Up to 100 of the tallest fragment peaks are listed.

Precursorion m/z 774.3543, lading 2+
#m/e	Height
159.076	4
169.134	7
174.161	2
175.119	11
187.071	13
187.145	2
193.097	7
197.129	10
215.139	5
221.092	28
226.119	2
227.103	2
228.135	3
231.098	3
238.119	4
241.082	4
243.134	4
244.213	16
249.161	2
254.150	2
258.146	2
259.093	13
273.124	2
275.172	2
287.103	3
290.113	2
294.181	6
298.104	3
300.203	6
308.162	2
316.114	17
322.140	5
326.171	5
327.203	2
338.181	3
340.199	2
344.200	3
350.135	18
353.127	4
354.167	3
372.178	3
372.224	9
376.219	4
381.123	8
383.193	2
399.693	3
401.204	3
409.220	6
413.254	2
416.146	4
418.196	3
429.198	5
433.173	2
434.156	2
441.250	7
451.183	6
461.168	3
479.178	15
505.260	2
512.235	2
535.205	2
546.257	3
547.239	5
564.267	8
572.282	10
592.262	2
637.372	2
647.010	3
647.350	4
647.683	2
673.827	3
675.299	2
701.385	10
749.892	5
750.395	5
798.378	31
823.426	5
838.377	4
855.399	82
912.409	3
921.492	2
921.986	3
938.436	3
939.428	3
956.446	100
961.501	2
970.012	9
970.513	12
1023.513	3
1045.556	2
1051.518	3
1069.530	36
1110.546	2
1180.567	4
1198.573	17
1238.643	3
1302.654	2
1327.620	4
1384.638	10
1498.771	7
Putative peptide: YGEELTGPEYAYR, confident
Molecular formula: C70H98N16O24; Mass error: +0.0 ppm; Matched intensity: 70%; Protein's organism: Entamoeba histolytica; Stretches of unproven order: P8-E9
Peak identities:
internal-TG	159.076
y1+	175.119
internal-GE	187.071
internal-LT-CO	187.145
a2+	193.097
internal-LT-H2O	197.129
internal-LT	215.139
b2+	221.092
internal-PE	227.103
internal-EE-CO	231.098
internal-EE-H2O	241.082
internal-EL	243.134
internal-EE	259.093
internal-GEE-H2O	298.104
internal-GEE	316.114
a3+	322.140
y2+	338.181
b3+	350.135
internal-EEL-H2O	354.167
internal-EEL	372.178
y6++	399.693
internal-ELTG	401.204
y3+	409.220
internal-GEEL	429.198
a4+	451.183
b4-H2O+	461.168
b4+	479.178
a5+	564.267
y4+	572.282
b5+	592.262
b6-H2O+	675.299
y6+	798.378
y7-NH3+	838.377
y7+	855.399
y8-H2O+	938.436
y8-NH3+	939.428
y8+	956.446
y9-H2O+	1051.518
y9+	1069.530
y10-H2O+	1180.567
y10+	1198.573
y11+	1327.620
y12+	1384.638

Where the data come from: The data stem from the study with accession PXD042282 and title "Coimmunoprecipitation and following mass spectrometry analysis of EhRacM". Material from Entamoeba histolytica HM-1:IMSS was analysed. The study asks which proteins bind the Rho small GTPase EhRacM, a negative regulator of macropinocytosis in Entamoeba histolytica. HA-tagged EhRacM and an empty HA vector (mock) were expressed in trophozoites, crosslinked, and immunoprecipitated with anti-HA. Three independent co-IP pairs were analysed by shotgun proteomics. Sample conditions: strain: HM-1:IMSS; material: trophozoites; genotype: empty vector (pEhEx-HA mock); treatment: DSP crosslinking; medium: BIS medium; extract: anti-HA co-immunoprecipitation eluate. Proteins were digested with trypsin. The mass spectrometer was Orbitrap Fusion Lumos.